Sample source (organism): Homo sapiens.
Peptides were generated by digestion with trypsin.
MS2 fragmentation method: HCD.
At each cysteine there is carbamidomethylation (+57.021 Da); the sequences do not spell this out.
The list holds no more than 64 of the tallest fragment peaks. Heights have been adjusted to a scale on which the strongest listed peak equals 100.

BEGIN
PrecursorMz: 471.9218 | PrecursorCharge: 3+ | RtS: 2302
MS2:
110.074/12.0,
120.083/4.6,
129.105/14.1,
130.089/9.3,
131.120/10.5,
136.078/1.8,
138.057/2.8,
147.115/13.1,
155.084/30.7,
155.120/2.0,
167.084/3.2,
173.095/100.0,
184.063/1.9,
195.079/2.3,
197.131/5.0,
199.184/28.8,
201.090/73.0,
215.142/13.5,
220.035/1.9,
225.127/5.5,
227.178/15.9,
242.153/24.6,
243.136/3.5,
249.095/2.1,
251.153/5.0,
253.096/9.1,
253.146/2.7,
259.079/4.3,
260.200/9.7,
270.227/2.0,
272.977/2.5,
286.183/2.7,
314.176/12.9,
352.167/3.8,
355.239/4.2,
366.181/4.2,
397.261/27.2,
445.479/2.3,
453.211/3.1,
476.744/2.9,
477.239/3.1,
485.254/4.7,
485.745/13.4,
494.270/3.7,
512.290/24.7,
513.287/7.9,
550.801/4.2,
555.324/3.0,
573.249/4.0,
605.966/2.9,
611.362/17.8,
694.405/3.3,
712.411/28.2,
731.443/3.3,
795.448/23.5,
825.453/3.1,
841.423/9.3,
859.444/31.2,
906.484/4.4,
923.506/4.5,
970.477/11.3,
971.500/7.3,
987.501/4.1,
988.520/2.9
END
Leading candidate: AEILQM[+15.9949]TVDHLK
Confidence: high
Mods: oxidation on M6 | Chemical formula: C61H104N16O20S | Calculated mass: 1412.7334 Da | Mass error: +7.2 ppm | Observed mass: 1412.744 Da | Residues the ladder does not order: A1-E2
Matched peaks:
immonium H	110.07
y1-H2O	129.11
y1-NH3	130.09
y1	147.12
a2	173.10
internal-IL-CO	199.18
b2	201.09
internal-EI-CO	215.14
internal-EI-H2O	225.13
internal-IL	227.18
internal-LQ	242.15
internal-EI	243.14
internal-M[+15.9949]T	249.10
internal-HL	251.15
internal-DH	253.10
y2	260.20
a3	286.18
b3	314.18
internal-VDH	352.17
internal-ILQ	355.24
internal-DHL	366.18
y3	397.26
y8-H2O++	485.25
y8-NH3++	485.75
y4	512.29
y9++	550.80
b5	555.32
y5	611.36
y6-H2O	694.41
y6	712.41
y7-CH4SO	795.45
y7	859.44
y8-CH4SO	923.51
y8-NH3	970.48
y8	987.50